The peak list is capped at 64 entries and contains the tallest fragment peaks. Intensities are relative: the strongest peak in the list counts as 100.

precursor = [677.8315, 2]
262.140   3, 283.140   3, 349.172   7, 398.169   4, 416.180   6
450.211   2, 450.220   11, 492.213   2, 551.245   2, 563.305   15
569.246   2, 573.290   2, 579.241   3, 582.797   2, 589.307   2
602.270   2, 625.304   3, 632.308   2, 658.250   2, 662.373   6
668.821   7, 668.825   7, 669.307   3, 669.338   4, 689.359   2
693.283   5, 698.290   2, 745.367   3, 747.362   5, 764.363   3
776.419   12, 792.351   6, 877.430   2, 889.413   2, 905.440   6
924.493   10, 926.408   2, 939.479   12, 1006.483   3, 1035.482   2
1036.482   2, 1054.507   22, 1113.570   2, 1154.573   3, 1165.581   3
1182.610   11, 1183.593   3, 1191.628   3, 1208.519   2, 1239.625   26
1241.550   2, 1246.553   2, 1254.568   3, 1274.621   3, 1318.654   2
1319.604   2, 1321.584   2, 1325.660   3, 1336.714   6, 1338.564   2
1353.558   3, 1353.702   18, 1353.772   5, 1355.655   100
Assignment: DGKDYNVLTSDK
Conf.: confident, 99%
Modifications: none
Formula: C57H91N15O23
Bonds covered: 10 of 11
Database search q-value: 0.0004
Ions assigned:
262.140   3 "y2", 283.140   3 "b3-H2O", 349.172   7 "y3", 398.169   4 "b4-H2O", 416.180   6 "b4"
450.211   2 "unknown", 450.220   11 "y4", 492.213   2 "int DYNV", 551.245   2 "a5", 563.305   15 "y5"
569.246   2 "unknown", 573.290   2 "unknown", 579.241   3 "b5", 582.797   2 "y10-H2O++", 589.307   2 "unknown"
602.270   2 "unknown", 625.304   3 "unknown", 632.308   2 "unknown", 658.250   2 "unknown", 662.373   6 "y6"
668.821   7 "p-H2O++", 668.825   7 "unknown", 669.307   3 "p-NH3++", 669.338   4 "unknown", 689.359   2 "unknown"
693.283   5 "b6", 698.290   2 "unknown", 745.367   3 "unknown", 747.362   5 "unknown", 764.363   3 "a7"
776.419   12 "y7", 792.351   6 "b7", 877.430   2 "unknown", 889.413   2 "unknown", 905.440   6 "b8"
924.493   10 "unknown", 926.408   2 "unknown", 939.479   12 "y8", 1006.483   3 "b9", 1035.482   2 "unknown"
1036.482   2 "y9-H2O", 1054.507   22 "y9", 1113.570   2 "unknown", 1154.573   3 "unknown", 1165.581   3 "y10-NH3"
1182.610   11 "y10", 1183.593   3 "unknown", 1191.628   3 "unknown", 1208.519   2 "unknown", 1239.625   26 "y11"
1241.550   2 "unknown", 1246.553   2 "unknown", 1254.568   3 "unknown", 1274.621   3 "unknown", 1318.654   2 "unknown"
1319.604   2 "unknown", 1321.584   2 "unknown", 1325.660   3 "unknown", 1336.714   6 "unknown", 1338.564   2 "unknown"
1353.558   3 "unknown", 1353.702   18 "unknown", 1353.772   5 "unknown", 1355.655   100 "unknown"

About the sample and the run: The sample was sourced from Chryseobacterium nematophagum. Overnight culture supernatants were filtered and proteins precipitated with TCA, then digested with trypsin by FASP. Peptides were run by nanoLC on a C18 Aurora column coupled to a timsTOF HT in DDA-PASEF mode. Protease for the digest: trypsin. Which instrument? timsTOF HT.